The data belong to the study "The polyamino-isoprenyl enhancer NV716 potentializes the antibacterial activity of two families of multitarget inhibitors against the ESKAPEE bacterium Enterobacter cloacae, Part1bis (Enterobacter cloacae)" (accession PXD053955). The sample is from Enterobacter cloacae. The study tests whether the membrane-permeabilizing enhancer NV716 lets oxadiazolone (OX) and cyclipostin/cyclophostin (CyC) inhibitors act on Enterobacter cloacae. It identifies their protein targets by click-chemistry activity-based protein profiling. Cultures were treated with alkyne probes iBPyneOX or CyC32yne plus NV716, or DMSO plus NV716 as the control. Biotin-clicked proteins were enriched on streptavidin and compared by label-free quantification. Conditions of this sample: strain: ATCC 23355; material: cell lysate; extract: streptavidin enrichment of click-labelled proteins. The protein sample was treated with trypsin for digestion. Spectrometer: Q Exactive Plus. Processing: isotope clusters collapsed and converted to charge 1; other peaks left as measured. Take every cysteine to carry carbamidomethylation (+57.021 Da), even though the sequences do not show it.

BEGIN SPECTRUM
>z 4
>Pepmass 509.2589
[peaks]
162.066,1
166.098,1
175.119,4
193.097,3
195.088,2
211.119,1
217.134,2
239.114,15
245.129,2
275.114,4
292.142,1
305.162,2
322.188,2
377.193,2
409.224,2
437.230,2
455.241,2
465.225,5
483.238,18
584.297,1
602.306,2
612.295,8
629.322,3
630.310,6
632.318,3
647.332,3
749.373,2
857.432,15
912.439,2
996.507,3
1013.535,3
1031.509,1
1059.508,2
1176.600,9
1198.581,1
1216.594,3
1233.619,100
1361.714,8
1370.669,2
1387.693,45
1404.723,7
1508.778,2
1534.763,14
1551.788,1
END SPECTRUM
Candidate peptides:
1. HTPFFK[Carbamyl]GYRPQFYFR (90%)
Modified residues: carbamylation on K6 | Monoisotopic mass: 2033.0060 Da | Explained intensity: 86% | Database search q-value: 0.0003 | Order not shown by the fragments: H1-T2, P3-F4, P10-Q11, F12-Y13
Marked peaks: 175.12 (y1), 211.12 (a2), 217.13 (int. PF-CO), 239.11 (b2), 245.13 (int. PF), 305.16 (y2-NH3), 322.19 (y2), 377.19 (int. GYR), 455.24 (a4), 465.23 (b4-H2O), 483.24 (b4), 602.31 (a5), 612.30 (b5-H2O), 630.31 (b5), 632.32 (y4), 857.43 (y6), 996.51 (y7-NH3), 1013.54 (y7), 1176.60 (y8), 1216.59 (y9-NH3), 1233.62 (y9), 1387.69 (y10-NH3), 1404.72 (y10), 1534.76 (y11-NH3), 1551.79 (y11)